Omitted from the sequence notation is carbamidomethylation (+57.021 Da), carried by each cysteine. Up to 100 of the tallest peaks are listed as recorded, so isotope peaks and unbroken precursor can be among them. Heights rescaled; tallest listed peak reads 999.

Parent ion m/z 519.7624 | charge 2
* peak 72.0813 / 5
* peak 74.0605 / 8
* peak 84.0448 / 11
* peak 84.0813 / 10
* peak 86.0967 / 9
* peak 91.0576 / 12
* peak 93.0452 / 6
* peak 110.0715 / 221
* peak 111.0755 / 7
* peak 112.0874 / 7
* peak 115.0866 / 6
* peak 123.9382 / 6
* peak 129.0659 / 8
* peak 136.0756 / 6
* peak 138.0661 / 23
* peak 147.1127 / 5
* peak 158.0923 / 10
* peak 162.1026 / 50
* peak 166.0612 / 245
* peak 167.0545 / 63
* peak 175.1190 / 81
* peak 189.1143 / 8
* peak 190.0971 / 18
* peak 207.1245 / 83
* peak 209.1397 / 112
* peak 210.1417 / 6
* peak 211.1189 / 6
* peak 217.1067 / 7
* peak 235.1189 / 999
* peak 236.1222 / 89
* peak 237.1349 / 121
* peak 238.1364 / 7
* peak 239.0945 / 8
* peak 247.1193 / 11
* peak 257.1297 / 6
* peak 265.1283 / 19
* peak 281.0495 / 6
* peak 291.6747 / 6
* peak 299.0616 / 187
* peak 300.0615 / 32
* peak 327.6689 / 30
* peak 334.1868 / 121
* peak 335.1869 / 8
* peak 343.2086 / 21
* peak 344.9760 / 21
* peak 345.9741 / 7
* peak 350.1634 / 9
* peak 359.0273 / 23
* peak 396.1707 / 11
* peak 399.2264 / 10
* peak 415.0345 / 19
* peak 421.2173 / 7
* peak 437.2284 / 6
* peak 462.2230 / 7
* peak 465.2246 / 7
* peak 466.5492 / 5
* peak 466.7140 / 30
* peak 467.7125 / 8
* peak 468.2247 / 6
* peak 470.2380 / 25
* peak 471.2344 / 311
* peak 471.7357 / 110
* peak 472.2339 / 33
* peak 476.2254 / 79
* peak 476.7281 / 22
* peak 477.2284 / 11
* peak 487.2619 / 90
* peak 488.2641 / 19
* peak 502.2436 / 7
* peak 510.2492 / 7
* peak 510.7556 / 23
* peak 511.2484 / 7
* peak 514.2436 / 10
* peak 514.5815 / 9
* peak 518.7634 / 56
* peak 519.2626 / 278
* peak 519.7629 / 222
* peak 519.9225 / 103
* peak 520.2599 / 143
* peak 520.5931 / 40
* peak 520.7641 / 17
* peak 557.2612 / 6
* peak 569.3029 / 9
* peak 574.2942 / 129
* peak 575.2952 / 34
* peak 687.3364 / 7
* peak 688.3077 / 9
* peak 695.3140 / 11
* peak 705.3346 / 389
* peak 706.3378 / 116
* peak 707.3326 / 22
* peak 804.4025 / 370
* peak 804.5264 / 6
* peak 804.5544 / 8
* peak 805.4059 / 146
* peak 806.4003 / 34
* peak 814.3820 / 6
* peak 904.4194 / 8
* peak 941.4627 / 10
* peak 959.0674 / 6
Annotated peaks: 175.1190: y1; 487.2619: y4; 574.2942: y5; 705.3346: y6; 804.4025: y7; 941.4627: y8; 471.2344: y8^2+; 235.1189: b2; 334.1868: b3; 465.2246: b4; 158.0923: y1-NH3; 470.2380: y4-NH3; 688.3077: y6-NH3; 217.1067: b2-H2O; 207.1245: a2; 510.7556: p-H2O^2+; 511.2484: p-NH3^2+; 519.7629: p^2+; 209.1397: internal HV-CO; 237.1349: internal HV; 72.0813: Imm-V; 74.0605: Imm-T; 110.0715: Imm-H; 112.0874: Imm-R-NH3; 111.0755: Imm-H isotope; 210.1417: internal HV-CO isotope; 236.1222: b2 isotope; 238.1364: internal HV isotope; 335.1869: b3 isotope; 471.7357: y8^2+ isotope; 472.2339: y8^2+ 2nd isotope; 488.2641: y4 isotope; 520.2599: p^2+ isotope; 520.7641: p^2+ 2nd isotope; 575.2952: y5 isotope; 706.3378: y6 isotope; 805.4059: y7 isotope
Assignment: PHVMSPTNR, probability 0.99
PTMs: none
Formula: C43H71N15O13S
Precursor error: +2.5 ppm
Intensity explained: 70%
Protein match: Arginine-glutamic acid dipeptide repeats protein (RERE, Q9P2R6)

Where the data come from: The biological source of the sample is Homo sapiens. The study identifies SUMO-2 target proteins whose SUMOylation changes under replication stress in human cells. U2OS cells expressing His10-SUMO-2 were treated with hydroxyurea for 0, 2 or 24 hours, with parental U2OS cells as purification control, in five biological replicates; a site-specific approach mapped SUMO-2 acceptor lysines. Cleavage enzyme: trypsin. Method used for fragmentation: HCD.